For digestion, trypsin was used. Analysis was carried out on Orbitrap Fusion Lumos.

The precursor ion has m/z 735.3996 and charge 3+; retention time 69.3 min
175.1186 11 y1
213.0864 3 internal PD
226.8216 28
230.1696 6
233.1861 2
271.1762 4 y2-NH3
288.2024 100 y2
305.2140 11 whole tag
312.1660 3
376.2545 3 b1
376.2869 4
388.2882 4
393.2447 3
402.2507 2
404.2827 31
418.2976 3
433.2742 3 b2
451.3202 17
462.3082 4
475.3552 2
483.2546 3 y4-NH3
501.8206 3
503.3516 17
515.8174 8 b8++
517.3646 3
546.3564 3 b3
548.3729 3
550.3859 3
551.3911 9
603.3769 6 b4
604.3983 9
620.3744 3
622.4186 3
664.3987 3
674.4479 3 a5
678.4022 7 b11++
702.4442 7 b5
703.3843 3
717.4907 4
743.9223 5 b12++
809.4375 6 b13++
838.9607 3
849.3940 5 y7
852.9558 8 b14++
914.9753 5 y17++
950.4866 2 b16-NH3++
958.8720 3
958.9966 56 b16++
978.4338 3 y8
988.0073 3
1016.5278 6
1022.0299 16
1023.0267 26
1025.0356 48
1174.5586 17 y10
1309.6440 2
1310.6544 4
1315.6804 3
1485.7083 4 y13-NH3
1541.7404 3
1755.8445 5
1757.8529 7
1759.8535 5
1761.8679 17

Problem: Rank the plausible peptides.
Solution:
1. (tmtpro)-AGLGVTARPVEMMSPDLR, firm

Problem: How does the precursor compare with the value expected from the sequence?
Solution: Referenced to the computed m/z of 735.3999, the error is -0.4 ppm.

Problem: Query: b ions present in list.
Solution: b1, b2, b3, b4, b5, b8, b11, b12, b13, b14 and b16.

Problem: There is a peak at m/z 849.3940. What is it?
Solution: m/z 849.3940 = y7; the last 7 residues (MMSPDLR), charge 1+.

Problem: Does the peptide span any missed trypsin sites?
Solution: Zero missed sites.